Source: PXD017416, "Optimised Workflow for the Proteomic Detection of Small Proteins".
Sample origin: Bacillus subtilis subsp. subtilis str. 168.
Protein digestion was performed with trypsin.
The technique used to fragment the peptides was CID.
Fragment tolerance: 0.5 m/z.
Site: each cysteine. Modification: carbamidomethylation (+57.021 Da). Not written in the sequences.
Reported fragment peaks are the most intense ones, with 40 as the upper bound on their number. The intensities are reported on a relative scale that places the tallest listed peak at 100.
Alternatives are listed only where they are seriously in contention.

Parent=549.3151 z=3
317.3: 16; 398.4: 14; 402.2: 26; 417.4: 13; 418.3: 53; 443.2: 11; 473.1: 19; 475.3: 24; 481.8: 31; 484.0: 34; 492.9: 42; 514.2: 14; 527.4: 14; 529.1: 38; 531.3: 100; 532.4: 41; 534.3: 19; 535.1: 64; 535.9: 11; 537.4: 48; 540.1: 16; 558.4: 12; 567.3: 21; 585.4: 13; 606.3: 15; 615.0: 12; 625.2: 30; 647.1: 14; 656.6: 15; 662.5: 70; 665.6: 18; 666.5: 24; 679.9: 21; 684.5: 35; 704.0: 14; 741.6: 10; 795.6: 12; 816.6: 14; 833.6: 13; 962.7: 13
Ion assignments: 317.3 -> y3, 418.3 -> y4, 531.3 -> y5, 662.5 -> y6, 833.6 -> y7, 417.4 -> y7++, 962.7 -> y8, 481.8 -> y8++, 585.4 -> b5, 684.5 -> b6, 492.9 -> b8++, 558.4 -> b9++, 615.0 -> b10++, 665.6 -> b11++, 567.3 -> b5-H2O, 398.4 -> b7-H2O++, 484.0 -> b8-H2O++, 656.6 -> b11-H2O++, 741.6 -> b13-H2O++, 532.4 -> y5 M+1
Match: ELRSVVEK(+43.01)MITLGK - 0.90
Calculated mass: 1644.9233 Da
Error: +0.1 ppm
Explained intensity: 57%
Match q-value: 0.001
Taxon: Bacillus subtilis